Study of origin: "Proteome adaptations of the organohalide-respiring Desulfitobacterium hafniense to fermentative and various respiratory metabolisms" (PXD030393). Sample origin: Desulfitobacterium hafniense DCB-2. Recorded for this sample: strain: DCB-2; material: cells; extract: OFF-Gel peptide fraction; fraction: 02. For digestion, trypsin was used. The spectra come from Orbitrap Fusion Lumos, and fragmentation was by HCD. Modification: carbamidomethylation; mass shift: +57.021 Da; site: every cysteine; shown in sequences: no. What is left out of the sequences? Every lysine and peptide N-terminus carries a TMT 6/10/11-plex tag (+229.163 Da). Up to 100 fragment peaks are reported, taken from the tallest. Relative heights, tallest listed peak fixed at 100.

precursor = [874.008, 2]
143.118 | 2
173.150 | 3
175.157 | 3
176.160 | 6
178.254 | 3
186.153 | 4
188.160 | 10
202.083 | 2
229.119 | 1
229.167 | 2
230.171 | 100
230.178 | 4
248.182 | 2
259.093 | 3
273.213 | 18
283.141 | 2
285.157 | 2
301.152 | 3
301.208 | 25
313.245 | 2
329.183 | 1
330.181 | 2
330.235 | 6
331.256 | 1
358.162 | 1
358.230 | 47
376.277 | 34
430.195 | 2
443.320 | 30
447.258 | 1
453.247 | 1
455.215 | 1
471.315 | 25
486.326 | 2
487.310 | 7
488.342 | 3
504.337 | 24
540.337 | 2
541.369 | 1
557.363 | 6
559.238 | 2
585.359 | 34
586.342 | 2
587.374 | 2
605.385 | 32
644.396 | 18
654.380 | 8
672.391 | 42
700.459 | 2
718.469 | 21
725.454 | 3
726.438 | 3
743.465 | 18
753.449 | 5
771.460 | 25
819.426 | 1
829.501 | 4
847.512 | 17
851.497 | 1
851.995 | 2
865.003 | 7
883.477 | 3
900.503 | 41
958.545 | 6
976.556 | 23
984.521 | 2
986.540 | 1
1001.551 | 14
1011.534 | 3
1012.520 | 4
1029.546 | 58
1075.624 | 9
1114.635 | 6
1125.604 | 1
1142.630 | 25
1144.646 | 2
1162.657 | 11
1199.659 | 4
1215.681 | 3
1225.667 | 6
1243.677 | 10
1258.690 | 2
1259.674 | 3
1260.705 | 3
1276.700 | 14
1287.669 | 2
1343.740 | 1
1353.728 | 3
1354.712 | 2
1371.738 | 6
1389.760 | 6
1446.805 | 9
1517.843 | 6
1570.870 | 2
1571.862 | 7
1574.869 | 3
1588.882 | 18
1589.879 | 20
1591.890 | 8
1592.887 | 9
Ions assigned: y1 +K (376.277); y2 +Q (504.337); y3 +T (605.385); y4 +L (718.469); y5 +E (847.512); y6 +E (976.556); y7 +V (1075.624); y8 +S (1162.657); y9 +N (1276.700); y11 +GI (1446.805); b1 +A (301.208); b2 +G (358.230); b3 +I (471.315); b4 +N (585.359); b5 +S (672.391); b6 +V (771.460); b7 +E (900.503); b8 +E (1029.546); b9 +L (1142.630); b10 +T (1243.677); b11 +Q (1371.738); y2-18 (486.326); y2-17 (487.310); y3-18 (587.374); y4-18 (700.459); y5-18 (829.501); y6-18 (958.545); y8-18 (1144.646); y9-18 (1258.690); y9-17 (1259.674); b5-18 (654.380); b6-18 (753.449); b7-17 (883.477); b8-18 (1011.534); b8-17 (1012.520); b9-17 (1125.604); b10-18 (1225.667); b11-18 (1353.728); b11-17 (1354.712); a1 (273.213); a2 (330.235); a3 (443.320); a4 (557.363); a5 (644.396); a6 (743.465); a8 (1001.551); a9 (1114.635); a10 (1215.681); a11 (1343.740); precursor-18^2 (865.003); int(NS) (202.083); int(VE) (229.119); int(EE) (259.093); int(NSV-18) (283.141); int(GIN) (285.157); int(NSV) (301.152); int(VEE) (358.162); int(NSVE) (430.195); intact tag (230.171)
Top candidate: AGINSVEELTQK (confidence 0.99)
PTMs: only the fixed ones; Chemical formula: C70[13C]8H133N17[15N]2O25; Intensity explained: 84%; Backbone bonds with an ion: 11 of 11; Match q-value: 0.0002; From protein: DNA-directed RNA polymerase subunit alpha (rpoA, B8G1Z4); Taxon: Desulfitobacterium hafniense